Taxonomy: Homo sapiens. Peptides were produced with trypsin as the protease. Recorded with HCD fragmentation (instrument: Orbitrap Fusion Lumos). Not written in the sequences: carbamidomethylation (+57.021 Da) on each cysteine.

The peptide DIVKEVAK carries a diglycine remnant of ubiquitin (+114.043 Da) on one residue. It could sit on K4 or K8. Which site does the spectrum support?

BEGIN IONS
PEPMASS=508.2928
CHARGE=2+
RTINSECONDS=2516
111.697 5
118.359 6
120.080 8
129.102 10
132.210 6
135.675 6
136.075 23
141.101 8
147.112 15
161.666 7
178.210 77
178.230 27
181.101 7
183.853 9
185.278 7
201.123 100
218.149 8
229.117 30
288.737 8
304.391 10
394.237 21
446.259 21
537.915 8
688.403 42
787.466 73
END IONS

The modification is located at K4, i.e. DIVK(+114.04)EVAK. Fits K4, not K8: y1 at 147.112, y2 at 218.149 and y4 at 446.259.

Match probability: 99%
Annotation: 129.10 (y1-H2O), 147.11 (y1), 201.12 (a2), 218.15 (y2), 229.12 (b2), 394.24 (y6++), 446.26 (y4), 688.40 (y5), 787.47 (y6)